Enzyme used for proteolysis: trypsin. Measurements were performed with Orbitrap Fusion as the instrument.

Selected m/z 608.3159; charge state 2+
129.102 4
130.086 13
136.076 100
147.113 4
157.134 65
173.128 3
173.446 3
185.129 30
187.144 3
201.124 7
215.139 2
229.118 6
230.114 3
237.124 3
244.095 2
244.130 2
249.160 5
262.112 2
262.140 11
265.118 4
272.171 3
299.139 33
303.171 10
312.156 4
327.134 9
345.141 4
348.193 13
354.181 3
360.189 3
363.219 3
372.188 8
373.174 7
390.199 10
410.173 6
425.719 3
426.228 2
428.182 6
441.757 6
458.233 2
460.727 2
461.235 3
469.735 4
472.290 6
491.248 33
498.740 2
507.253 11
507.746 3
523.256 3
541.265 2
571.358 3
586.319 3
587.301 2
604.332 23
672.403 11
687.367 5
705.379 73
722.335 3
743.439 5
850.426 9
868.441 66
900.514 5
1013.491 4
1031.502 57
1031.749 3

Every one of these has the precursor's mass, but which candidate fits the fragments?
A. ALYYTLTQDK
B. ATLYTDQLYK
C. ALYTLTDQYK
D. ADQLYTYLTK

Result: A, ALYYTLTQDK. Totals of matched b and y ions: 10 for A, 1 for B, 5 for C and 1 for D.

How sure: 99%
Fragment assignments: 129.102 [y(1)-H2O], 130.086 [y(1)-NH3], 136.076 [imm. Y], 147.113 [y(1)], 157.134 [a(2)], 185.129 [b(2)], 187.144 [internal-TL-CO], 215.139 [internal-TL], 230.114 [internal-TQ], 237.124 [internal-YT-CO], 244.095 [internal-QD], 244.130 [y(2)-H2O], 262.140 [y(2)], 265.118 [internal-YT], 299.139 [internal-YY-CO], 327.134 [internal-YY], 345.141 [internal-TQD], 348.193 [b(3)], 372.188 [y(3)-H2O], 373.174 [y(3)-NH3], 390.199 [y(3)], 410.173 [internal-YYT-H2O], 425.719 [y(7)-H2O^2], 428.182 [internal-YYT], 491.248 [y(4)], 507.253 [y(8)-H2O^2], 507.746 [y(8)-NH3^2], 541.265 [internal-LYYT], 586.319 [y(5)-H2O], 587.301 [y(5)-NH3], 604.332 [y(5)], 687.367 [y(6)-H2O], 705.379 [y(6)], 850.426 [y(7)-H2O], 868.441 [y(7)], 1013.491 [y(8)-H2O], 1031.502 [y(8)]